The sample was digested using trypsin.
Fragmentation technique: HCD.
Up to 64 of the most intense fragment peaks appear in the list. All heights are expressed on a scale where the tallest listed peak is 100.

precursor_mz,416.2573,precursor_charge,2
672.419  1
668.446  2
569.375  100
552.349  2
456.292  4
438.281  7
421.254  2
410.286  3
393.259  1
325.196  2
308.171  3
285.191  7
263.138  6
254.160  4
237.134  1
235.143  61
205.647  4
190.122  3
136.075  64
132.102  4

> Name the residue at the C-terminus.
That is leucine or isoleucine (L/I).

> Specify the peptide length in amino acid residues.
Residues: 7.

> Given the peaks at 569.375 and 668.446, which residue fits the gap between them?
For a gap of 99.071, the match is valine (V), with residue mass 99.068.

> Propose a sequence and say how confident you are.
YVPRAIL
ID confidence: probable

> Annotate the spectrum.
132.102 → y1
569.375 → y5
285.191 → y5^2
668.446 → y6
263.138 → b2
552.349 → y5-17
235.143 → a2
254.160 → PR internal
325.196 → PRA internal
438.281 → PRAI internal
136.075 → Y immonium

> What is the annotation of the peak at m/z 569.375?
The ion y5 gives the peak at m/z 569.375; it corresponds to the last 5 residues (PRAIL), charge 1+.

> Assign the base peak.
It is y5 at m/z 569.375: the last 5 residues (PRAIL), charge 1+.

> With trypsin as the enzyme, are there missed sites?
1: after R4.

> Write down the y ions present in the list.
y1, y5 and y6.